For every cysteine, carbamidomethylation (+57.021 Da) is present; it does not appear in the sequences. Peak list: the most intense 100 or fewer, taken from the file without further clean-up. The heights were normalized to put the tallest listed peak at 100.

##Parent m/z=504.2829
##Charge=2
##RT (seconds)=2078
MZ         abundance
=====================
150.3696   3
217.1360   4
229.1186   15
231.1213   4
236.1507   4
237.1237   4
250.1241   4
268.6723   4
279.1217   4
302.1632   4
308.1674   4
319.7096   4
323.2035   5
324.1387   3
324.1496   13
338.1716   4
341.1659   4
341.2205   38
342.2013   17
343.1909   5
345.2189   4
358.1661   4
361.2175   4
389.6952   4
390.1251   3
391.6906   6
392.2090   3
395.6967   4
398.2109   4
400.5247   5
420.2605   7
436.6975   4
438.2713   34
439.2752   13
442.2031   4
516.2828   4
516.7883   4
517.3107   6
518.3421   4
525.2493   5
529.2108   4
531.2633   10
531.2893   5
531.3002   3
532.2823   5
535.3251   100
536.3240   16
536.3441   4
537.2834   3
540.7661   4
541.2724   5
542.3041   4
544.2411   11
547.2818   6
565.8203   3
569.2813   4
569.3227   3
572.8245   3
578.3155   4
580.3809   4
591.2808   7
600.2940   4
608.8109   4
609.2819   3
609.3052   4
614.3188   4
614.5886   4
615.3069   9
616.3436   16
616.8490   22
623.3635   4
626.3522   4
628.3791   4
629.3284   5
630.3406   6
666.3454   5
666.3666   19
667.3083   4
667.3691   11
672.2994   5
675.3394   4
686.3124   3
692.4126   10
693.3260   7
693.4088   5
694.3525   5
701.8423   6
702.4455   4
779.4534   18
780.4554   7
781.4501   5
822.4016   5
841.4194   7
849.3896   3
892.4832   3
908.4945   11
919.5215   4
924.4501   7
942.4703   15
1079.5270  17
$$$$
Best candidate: VEIMPPPPK 99%
Formula: C47H78N10O12S; Monoisotopic mass: 1006.5521 Da; Precursor error: -0.9 ppm; Matched intensity: 40%; Bond coverage: 6 of 8; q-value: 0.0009; Organism: Homo sapiens; Residues whose order the peaks leave open: P7-K9
Peak annotations: y3 = 341.2205, y4 = 438.2713, y5 = 535.3251, y6 = 666.3666, y7 = 779.4534, y8 = 908.4945, b2 = 229.1186, b3 = 342.2013, y4-18 = 420.2605, y4 M+1 = 439.2752, y5 M+1 = 536.3240, y6 M+1 = 667.3691, y7 M+1 = 780.4554

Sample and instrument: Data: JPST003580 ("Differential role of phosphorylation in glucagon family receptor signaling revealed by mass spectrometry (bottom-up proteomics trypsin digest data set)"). The sample was taken from Homo sapiens. Recorded for this sample: strain: FreeStyle 293-F; material: cells; treatment: vehicle (DMSO); time: 10 min. The protein sample was treated with trypsin for digestion.